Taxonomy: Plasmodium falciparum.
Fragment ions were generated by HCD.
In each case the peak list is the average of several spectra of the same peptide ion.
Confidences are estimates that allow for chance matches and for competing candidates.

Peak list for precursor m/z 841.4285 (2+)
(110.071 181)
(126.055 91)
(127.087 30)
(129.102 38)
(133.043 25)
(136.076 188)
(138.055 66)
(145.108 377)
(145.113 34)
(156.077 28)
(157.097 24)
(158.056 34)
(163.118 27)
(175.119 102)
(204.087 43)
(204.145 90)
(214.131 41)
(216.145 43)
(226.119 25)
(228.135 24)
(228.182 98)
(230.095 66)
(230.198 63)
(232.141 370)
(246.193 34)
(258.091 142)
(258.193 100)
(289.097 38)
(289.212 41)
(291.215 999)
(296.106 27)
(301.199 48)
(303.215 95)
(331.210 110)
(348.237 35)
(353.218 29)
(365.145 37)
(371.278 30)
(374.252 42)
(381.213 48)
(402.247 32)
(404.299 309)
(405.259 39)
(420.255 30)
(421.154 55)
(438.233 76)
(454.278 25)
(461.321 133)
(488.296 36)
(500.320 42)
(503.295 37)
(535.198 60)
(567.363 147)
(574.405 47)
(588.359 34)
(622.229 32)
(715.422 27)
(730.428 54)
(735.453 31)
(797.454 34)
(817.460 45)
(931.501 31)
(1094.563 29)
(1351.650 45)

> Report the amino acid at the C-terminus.
Residue: lysine (K).

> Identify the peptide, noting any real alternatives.
(+144.10)-SVPC(+57.02)YNSYYIK(+144.10)
ID confidence: 99%
Other possibilities: none

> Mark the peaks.
imm. C(cam) 133.043
imm. Y 136.076
whole tag 145.108
a1 204.145
int PC(+57.02)-CO 230.095
b1 232.141
int PC(+57.02) 258.091
y1 291.215
a2 303.215
b2 331.210
int YNS 365.145
y2 404.299
int PC(+57.02)Y 421.154
int PC(+57.02)YN 535.198
y3 567.363
int PC(+57.02)YNS 622.229
y4 730.428
y5 817.460
y6 931.501
y7 1094.563
y9 1351.650

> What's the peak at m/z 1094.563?
You are looking at y7 at m/z 1094.563, which corresponds to the last 7 residues (YNSYYIK), charge 1+.

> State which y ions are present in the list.
y1, y2, y3, y4, y5, y6, y7 and y9.

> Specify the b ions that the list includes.
b1 and b2.